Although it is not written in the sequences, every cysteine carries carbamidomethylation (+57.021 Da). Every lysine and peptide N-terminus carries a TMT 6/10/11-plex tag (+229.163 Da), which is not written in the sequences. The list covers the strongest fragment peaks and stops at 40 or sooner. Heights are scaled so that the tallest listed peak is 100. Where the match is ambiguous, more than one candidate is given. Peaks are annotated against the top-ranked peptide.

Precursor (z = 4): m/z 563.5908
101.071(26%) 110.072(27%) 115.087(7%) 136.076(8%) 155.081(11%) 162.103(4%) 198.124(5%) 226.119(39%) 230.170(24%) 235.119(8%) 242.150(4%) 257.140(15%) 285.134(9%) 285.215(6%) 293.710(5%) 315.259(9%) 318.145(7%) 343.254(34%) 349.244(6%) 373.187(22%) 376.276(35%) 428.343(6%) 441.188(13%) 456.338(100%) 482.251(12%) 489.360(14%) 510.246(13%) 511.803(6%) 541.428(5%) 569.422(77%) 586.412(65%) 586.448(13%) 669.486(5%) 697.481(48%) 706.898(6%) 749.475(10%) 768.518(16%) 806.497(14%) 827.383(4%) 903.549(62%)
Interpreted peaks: 101.071 = immonium Q, 110.072 = immonium H, 136.076 = immonium Y, 155.081 = int. PG, 198.124 = int. PQ-CO, 226.119 = int. PQ, 230.170 = tag ion, 235.119 = int. HP, 242.150 = int. LQ, 257.140 = int. FH-CO, 285.134 = int. FH, 293.710 = y3++, 315.259 = a1, 318.145 = int. PGY, 343.254 = b1, 373.187 = int. PQF, 376.276 = y1, 428.343 = a2, 456.338 = b2, 489.360 = y2, 510.246 = int. PQFH, 541.428 = a3, 569.422 = b3, 586.412 = y3, 669.486 = a4, 697.481 = b4, 706.898 = y10++, 749.475 = y4, 768.518 = b5, 806.497 = y5, 903.549 = y6
Best hit: LLLQAAPQFHPGYPLK (confidence 99%)
Modified residues: only the fixed ones; Chemical formula: C103[13C]8H173N23[15N]2O24; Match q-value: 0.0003; From protein: Titin (Ttn, A2ASS6); Measured neutral mass: 2250.334 Da

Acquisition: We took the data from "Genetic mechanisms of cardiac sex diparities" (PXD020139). In terms of species, the sample is from Mus musculus. Sample conditions: material: heart; mixed conditions: sexes and strains or genotypes in one TMT set; fraction: 3. The proteins underwent trypsin digestion. Acquired on Q Exactive HF with HCD.